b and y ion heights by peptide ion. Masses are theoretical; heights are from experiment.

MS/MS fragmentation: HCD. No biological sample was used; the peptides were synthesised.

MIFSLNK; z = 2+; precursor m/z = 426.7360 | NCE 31
147.113/7.0 [y1]  245.132/19.0 [b2]  261.156/46.0 [y2]  374.240/19.0 [y3]  461.272/29.0 [y4]  608.340/100.0 [y5]  721.424/23.0 [y6]

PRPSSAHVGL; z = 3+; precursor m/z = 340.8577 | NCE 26
127.584/2.0 [b2++]  132.102/23.0 [y1]  189.123/25.0 [y2]  219.627/4.0 [b4++]  254.161/35.0 [b2]  288.192/7.0 [y3]  367.191/100.0 [b7++]  384.206/23.0 [y8++]  416.725/11.0 [b8++]  425.251/5.0 [y4]
438.246/6.0 [b4]  445.236/33.0 [b9++]  462.257/12.0 [y9++]  496.288/6.0 [y5]  583.320/8.0 [y6]  596.315/73.0 [b6]  670.352/9.0 [y7]  733.374/14.0 [b7]  767.405/5.0 [y8]

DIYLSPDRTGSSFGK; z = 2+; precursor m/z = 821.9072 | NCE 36
147.113/17.0 [y1]  204.134/46.0 [y2]  229.118/100.0 [b2]  351.203/14.0 [y3]  392.182/61.0 [b3]  420.222/3.0 [y8++]  438.235/6.0 [y4]  505.266/6.0 [b4]  525.267/3.0 [y5]  526.262/16.0 [y10++]
569.778/20.0 [y11++]  582.288/5.0 [y6]  592.298/3.0 [b5]  626.320/7.0 [y12++]  683.336/9.0 [y7]  707.852/12.0 [y13++]  764.394/2.0 [y14++]  839.437/31.0 [y8]  954.464/6.0 [y9]  960.479/2.0 [b8]
1051.517/76.0 [y10]  1061.526/1.0 [b9]  1138.549/82.0 [y11]  1205.580/2.0 [b11]  1251.633/43.0 [y12]  1292.612/6.0 [b12]  1414.696/21.0 [y13]  1439.680/2.0 [b13]  1496.702/3.0 [b14]

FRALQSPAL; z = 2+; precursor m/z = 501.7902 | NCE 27
132.102/22.0 [y1]  203.139/4.0 [y2]  300.192/49.0 [y3]  304.177/3.0 [b2]  308.682/2.0 [b5++]  352.198/10.0 [b6++]  387.224/18.0 [y4]  400.724/19.0 [b7++]  436.243/15.0 [b8++]  488.298/7.0 [b4]
616.357/35.0 [b5]  703.389/100.0 [b6]  871.478/62.0 [b8]

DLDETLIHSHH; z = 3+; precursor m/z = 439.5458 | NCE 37
156.077/100.0 [y1]  229.118/12.0 [b2]  259.117/11.0 [y4++]  293.136/17.0 [y2]  315.659/6.0 [y5++]  344.145/11.0 [b3]  372.201/4.0 [y6++]  380.168/29.0 [y3]  422.725/5.0 [y7++]  517.227/26.0 [y4]
544.760/2.0 [y9++]  630.311/17.0 [y5]  743.395/6.0 [y6]  800.404/1.0 [b7]  844.442/5.0 [y7]

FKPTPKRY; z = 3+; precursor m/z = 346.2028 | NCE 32
276.171/2.0 [b2]  282.169/15.0 [y4++]  332.692/5.0 [y5++]  338.182/9.0 [y2]  381.219/6.0 [y6++]  445.266/6.0 [y7++]  466.277/15.0 [y3]  563.330/100.0 [y4]  664.378/23.0 [y5]  761.430/24.0 [y6]

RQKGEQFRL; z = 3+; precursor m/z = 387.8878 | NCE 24
285.167/25.0 [b2]  300.167/50.0 [b5++]  413.262/50.0 [b3]  435.271/100.0 [y3]  563.330/100.0 [y4]